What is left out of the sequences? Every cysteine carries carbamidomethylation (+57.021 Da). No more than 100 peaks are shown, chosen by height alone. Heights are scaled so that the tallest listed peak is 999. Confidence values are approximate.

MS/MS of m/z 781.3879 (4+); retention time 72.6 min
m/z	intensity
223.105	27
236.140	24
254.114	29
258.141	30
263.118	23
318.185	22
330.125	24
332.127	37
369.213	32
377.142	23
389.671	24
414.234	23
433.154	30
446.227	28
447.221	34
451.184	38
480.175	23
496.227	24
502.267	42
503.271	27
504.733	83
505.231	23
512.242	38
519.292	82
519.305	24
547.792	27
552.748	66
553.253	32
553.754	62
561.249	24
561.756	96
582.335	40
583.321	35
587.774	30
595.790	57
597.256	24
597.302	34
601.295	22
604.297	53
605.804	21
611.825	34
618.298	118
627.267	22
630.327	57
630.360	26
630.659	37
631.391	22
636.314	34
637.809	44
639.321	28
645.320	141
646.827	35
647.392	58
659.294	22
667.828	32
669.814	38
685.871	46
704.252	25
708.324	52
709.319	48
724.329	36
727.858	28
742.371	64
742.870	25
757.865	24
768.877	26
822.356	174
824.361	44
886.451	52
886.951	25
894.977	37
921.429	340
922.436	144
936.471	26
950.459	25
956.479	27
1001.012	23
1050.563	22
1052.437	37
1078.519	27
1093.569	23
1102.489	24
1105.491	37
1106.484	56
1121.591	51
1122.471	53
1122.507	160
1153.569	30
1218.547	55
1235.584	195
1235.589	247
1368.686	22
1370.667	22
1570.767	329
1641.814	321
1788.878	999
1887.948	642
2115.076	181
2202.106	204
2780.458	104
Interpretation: KDTTDFNVSNIVFASDFTDETKKPFQK 0.99
Chemical formula: C140H212N34O47; Calculated monoisotopic mass: 3121.5244 Da; Mass error: -0.6 ppm; Intensity explained: 67%; Backbone bonds with an ion: 14 of 26; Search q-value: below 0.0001; Organism: Flavobacterium johnsoniae
Peak annotations:
258.141 → y2-17
377.142 → int DFN
414.234 → int VSNI
433.154 → int DTTD
446.227 → b4
451.184 → int SDFT
496.227 → b9-17^2
502.267 → y4-17
503.271 → y4-17 13C
504.733 → b9^2
505.231 → b9^2 13C
519.292 → y4
552.748 → b10-18^2
553.253 → b10-18^2 13C
561.249 → b5
561.756 → b10^2
618.298 → b11^2
630.360 → y5-17
647.392 → y5
667.828 → b12^2
708.324 → b6
742.371 → y12^2
742.870 → y12^2 13C
822.356 → b7
921.429 → b8
922.436 → b8 13C
1001.012 → y17^2
1105.491 → b10-17
1122.507 → b10
1218.547 → b11-17
1235.589 → b11
1570.767 → y13
1641.814 → y14
1788.878 → y15
1887.948 → y16
2115.076 → y18
2202.106 → y19

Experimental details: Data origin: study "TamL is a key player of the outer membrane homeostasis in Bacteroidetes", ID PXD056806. Taxonomy: Flavobacterium johnsoniae. Recorded for this sample: medium: CYE medium. Enzyme: trypsin. Tandem mass spectra were obtained on timsTOF Pro.